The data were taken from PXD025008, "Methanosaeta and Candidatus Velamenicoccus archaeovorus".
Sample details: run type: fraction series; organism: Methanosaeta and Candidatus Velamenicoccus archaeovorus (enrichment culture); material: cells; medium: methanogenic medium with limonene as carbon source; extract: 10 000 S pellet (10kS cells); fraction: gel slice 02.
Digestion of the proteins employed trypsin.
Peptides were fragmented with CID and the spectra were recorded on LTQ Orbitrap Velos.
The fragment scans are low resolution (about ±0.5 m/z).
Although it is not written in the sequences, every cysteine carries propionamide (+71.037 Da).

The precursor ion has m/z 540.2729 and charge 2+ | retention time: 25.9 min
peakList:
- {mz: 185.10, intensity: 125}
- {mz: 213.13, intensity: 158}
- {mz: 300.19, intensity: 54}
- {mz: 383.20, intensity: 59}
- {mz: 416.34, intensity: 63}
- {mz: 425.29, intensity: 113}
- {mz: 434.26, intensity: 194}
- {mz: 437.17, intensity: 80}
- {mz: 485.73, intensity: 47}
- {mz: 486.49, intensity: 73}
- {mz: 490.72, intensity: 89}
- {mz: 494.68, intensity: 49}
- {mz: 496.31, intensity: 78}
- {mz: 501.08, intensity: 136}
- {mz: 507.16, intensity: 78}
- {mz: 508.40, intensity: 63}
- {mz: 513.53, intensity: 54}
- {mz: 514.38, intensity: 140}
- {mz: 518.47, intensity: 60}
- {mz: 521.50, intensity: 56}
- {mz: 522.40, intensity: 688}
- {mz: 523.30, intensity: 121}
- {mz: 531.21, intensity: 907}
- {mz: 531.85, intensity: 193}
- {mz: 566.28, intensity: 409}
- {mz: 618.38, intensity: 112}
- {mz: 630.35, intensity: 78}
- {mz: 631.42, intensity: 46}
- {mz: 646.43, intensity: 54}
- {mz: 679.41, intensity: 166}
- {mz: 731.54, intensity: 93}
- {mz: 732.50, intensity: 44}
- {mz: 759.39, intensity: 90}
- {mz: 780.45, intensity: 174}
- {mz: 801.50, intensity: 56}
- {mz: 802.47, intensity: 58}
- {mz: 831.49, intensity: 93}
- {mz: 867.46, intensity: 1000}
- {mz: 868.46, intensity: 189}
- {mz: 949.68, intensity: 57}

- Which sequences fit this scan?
  VLSTLEM[+15.9949]DR
Assignment confidence: 99%
Other contenders: n/a

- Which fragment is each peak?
  185.10 a2, 213.13 b2, 300.19 b3, 383.20 b4-H2O, 425.29 y7-H2O^2, 434.26 y7^2, 437.17 y3, 490.72 y8^2, 496.31 b5-H2O, 514.38 b5, 531.21 prec-H2O^2, 566.28 y4, 679.41 y5, 780.45 y6, 867.46 y7, 868.46 y7 M+1